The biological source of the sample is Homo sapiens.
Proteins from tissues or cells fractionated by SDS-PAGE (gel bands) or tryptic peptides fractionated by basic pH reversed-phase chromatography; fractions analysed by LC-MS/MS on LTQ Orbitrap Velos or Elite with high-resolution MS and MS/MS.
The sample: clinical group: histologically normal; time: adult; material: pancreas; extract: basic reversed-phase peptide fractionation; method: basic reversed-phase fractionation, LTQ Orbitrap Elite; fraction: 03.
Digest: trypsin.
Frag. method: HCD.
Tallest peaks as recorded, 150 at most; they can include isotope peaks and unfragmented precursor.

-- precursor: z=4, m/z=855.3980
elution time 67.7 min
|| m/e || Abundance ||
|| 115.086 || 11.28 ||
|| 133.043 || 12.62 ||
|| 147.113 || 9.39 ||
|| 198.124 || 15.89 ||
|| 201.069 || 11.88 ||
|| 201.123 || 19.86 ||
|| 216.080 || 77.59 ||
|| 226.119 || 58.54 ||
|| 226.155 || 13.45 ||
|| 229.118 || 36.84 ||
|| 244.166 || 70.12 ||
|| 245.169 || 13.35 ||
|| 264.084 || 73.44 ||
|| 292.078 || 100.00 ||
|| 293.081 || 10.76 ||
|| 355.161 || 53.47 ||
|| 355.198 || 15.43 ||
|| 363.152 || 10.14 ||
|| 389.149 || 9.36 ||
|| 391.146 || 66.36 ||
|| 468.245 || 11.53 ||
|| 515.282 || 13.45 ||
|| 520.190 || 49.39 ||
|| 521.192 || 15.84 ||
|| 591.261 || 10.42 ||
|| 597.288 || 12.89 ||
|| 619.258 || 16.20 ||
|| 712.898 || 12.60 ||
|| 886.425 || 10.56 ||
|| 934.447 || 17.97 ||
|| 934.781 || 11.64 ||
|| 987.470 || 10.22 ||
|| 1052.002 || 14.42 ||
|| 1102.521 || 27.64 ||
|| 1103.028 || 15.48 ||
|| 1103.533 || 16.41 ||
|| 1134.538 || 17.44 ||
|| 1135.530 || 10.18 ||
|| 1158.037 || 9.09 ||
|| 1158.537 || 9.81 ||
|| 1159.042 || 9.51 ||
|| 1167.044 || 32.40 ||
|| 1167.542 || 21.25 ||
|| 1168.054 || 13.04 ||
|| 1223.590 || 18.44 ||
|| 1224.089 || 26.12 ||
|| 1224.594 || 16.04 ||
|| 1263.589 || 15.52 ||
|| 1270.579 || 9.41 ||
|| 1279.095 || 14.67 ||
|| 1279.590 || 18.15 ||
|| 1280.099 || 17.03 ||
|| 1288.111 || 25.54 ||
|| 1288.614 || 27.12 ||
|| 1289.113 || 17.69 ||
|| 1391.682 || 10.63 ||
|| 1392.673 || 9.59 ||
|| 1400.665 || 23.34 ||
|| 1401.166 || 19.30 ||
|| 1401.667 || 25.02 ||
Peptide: C[Carbamidomethyl]MVEVPQELETSTGHSLEKEFTNQEAAEPK
Est. probability: 99%
PTMs: carbamidomethylation on C1
Elemental formula: C144H228N38O54S2
Share of listed intensity explained: 87%
Bonds covered: 17 of 29
Protein's organism: Homo sapiens
Neutral mass: 3417.563 Da
Ion assignments: 133.04: a1, 147.11: y1, 198.12: internal PQ-CO, 201.12: internal SL, 226.12: internal PQ, 226.16: y2-H2O, 229.12: internal VE, 244.17: y2, 245.17: y2 13C, 264.08: a2, 292.08: b2, 293.08: b2 13C, 355.16: internal PQE, 355.20: y3-H2O, 363.15: a3, 391.15: b3, 468.25: internal PQEL, 515.28: y5, 520.19: b4, 521.19: b4 13C, 591.26: a5, 597.29: internal PQELE, 619.26: b5, 886.43: y8, 987.47: y9, 1052.00: y19^2, 1102.52: y20^2, 1103.03: y20^2 13C, 1103.53: y20^2 13C2, 1134.54: y10, 1158.04: y21-H2O^2, 1158.54: y21-H2O^2 13C, 1159.04: y21-H2O^2 13C2, 1167.04: y21^2, 1167.54: y21^2 13C, 1168.05: y21^2 13C2, 1223.59: y22^2, 1224.09: y22^2 13C, 1224.59: y22^2 13C2, 1263.59: y11, 1279.10: y23-H2O^2, 1279.59: y23-H2O^2 13C, 1280.10: y23-H2O^2 13C2, 1288.11: y23^2, 1288.61: y23^2 13C, 1289.11: y23^2 13C2, 1391.68: y12, 1400.67: y25^2, 1401.17: y25^2 13C, 1401.67: y25^2 13C2